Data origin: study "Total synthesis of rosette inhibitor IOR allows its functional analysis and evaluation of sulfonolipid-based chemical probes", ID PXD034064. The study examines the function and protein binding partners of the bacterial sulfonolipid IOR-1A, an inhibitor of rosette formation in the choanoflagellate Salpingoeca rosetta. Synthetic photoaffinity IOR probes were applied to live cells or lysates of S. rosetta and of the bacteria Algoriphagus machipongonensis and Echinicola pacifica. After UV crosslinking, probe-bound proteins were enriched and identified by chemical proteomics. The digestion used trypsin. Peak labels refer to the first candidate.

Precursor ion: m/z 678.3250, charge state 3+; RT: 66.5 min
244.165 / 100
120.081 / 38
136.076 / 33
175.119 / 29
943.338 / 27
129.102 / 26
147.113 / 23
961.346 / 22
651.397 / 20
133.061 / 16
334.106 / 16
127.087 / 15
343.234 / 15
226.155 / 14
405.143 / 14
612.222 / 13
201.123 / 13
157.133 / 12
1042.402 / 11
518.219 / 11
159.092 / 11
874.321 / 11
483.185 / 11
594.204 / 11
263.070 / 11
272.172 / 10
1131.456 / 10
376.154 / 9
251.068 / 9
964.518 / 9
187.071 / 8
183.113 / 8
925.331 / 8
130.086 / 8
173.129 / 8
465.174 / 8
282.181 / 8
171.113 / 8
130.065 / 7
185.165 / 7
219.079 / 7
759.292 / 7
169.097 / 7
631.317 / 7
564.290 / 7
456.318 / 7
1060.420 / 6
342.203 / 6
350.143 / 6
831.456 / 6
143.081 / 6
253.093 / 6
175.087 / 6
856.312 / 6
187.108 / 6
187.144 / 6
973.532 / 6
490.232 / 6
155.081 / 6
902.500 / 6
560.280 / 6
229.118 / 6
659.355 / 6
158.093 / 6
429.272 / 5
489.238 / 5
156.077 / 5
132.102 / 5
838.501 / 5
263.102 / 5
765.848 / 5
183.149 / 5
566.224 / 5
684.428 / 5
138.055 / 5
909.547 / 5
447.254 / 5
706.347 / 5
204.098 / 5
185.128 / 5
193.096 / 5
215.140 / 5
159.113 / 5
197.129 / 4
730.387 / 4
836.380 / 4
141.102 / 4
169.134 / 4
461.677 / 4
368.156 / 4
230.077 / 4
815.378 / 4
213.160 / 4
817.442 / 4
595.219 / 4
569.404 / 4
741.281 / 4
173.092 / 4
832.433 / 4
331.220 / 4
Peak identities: 147.113 (y1 +K) | 244.165 (y2 +P) | 343.234 (y3 +V) | 456.318 (y4 +L) | 569.404 (y5 +I) | 684.428 (y6 +D) | 831.456 (y7 +M(+15.99)) | 902.500 (y8 +A) | 973.532 (y9 +A) | 368.156 (b3 +ETH) | 483.185 (b4 +D) | 612.222 (b5 +E) | 759.292 (b6 +F) | 874.321 (b7 +D) | 961.346 (b8 +S) | 1060.420 (b9 +V) | 1131.456 (b10 +A) | 129.102 (y1-H2O) | 130.086 (y1-NH3) | 226.155 (y2-H2O) | 838.501 (y8-CH4SO) | 350.143 (b3-H2O) | 465.174 (b4-H2O) | 741.281 (b6-H2O) | 856.312 (b7-H2O) | 943.338 (b8-H2O) | 1042.402 (b9-H2O) | 334.106 (internal AM(+15.99)D) | 342.203 (internal DIL) | 376.154 (internal M(+15.99)DI) | 405.143 (internal AAM(+15.99)D) | 489.238 (internal M(+15.99)DIL) | 120.081 (Imm-F)
Candidate peptides:
* ETHDEFDSVAAM(+15.99)DILVPK (confident)
Calculated mass: 2031.9459 Da
Error: +3.6 ppm
Bonds covered: 15 of 17
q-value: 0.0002
Species: Salpingoeca rosetta
Measured neutral mass: 2031.953 Da